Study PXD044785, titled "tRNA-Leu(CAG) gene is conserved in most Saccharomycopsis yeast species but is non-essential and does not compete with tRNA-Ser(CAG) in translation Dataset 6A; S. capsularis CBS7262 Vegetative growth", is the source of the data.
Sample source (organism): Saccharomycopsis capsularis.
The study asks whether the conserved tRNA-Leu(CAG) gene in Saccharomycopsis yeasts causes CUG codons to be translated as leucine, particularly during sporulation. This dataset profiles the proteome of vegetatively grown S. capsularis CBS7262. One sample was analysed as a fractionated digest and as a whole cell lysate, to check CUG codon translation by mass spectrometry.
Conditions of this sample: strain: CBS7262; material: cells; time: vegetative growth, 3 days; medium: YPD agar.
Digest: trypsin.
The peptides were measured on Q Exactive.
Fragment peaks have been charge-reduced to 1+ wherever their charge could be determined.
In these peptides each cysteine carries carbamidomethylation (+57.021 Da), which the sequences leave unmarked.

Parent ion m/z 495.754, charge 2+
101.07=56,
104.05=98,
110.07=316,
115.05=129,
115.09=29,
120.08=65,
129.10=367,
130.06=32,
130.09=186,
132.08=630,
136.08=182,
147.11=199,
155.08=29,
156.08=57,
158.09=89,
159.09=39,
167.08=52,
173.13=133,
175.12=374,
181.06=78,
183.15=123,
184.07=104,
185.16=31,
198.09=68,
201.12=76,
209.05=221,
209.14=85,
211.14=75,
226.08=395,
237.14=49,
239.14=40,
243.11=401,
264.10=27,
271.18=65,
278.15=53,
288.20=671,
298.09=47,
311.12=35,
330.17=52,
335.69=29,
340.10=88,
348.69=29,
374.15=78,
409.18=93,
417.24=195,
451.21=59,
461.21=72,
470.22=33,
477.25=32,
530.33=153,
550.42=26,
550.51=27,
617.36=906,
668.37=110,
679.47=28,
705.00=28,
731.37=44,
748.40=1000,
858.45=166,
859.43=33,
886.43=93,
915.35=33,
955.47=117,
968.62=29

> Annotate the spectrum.
y1+ +R 175.12, y2+ +I 288.20, y3+ +E 417.24, y4+ +L 530.33, y5+ +S 617.36, y6+ +M 748.40, b2+ +NQ 243.11, b3+ +M 374.15, y1-NH3+ 158.09, y2-NH3+ 271.18, y6-NH3+ 731.37, y7-H2O+ 858.45, y7-NH3+ 859.43, b2-NH3+ 226.08, internal SL-CO 173.13, internal SL 201.12, internal SLE 330.17, internal MSLE 461.21, Q immonium 101.07, M immonium 104.05

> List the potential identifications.
NQMSLEIR
Match probability: 99%

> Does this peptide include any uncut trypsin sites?
No missed cleavages.

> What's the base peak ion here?
m/z 748.40 is assigned as y6+, that is, the last 6 residues (MSLEIR), charge 1+.

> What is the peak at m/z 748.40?
The peak at m/z 748.40 is the ion y6+, which here means the last 6 residues (MSLEIR), charge 1+.

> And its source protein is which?
C-5 sterol desaturase (DASC09_022810, A0AAV5QJU5, Saccharomycopsis crataegensis), residues 147 to 154.